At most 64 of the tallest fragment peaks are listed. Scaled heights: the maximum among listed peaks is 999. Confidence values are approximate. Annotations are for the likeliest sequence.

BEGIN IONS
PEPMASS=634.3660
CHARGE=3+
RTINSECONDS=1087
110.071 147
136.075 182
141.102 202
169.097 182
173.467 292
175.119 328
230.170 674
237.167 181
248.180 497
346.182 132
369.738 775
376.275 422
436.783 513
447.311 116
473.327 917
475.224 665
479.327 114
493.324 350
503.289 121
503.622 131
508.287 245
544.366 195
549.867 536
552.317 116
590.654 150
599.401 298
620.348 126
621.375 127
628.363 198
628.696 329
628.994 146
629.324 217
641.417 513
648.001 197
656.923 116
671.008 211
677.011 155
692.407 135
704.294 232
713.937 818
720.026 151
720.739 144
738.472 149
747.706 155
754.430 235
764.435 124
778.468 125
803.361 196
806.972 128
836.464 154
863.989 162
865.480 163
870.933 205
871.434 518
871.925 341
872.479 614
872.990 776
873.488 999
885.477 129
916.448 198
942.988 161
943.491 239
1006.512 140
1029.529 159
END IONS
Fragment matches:
| m/z | ion |
|---|---|
| 175.12 | y1 |
| 230.17 | intact tag |
| 346.18 | y3 |
| 436.78 | b4++ |
| 475.22 | y4 |
| 493.32 | b5++ |
| 549.87 | b6++ |
| 599.40 | b7++ |
| 628.36 | p-H2O+++ |
| 628.70 | p-NH3+++ |
| 629.32 | y11++ |
| 704.29 | y6 |
| 713.94 | b9++ |
| 803.36 | y7 |
| 806.97 | b11++ |
| 863.99 | b12++ |
| 916.45 | y8 |
| 1029.53 | y9 |
Matches:
  (tmt)-GK(tmt)VEILVNDQ(deam)GNR, fairly confident, 90%
  (tmt)-GK(tmt)VEILVNDQGN(deam)R, doubtful, 5%
The doubt is over which residue is modified.
Elemental formula: C76[13C]8H143N21[15N]2O26
Theoretical neutral mass: 1900.0784 Da
Share of listed intensity explained: 33%
Backbone bonds with an ion: 9 of 12
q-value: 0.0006
Species: Chaetomium thermophilum
Precursor neutral mass: 1900.076 Da

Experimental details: Origin (species): Thermochaetoides thermophila. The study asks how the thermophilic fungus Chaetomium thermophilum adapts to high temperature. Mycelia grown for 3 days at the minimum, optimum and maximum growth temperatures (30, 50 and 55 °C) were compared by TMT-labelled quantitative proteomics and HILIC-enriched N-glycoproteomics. Experimental condition: strain: CGMCC 3.17990; material: mycelium; medium: CCM medium; time: 3 days growth; temperature: 30, 50 and 55 °C mixed in one TMT set; fraction: 18. Enzymatic digestion was performed using trypsin. The spectra come from Q Exactive Plus, and fragmentation was by HCD.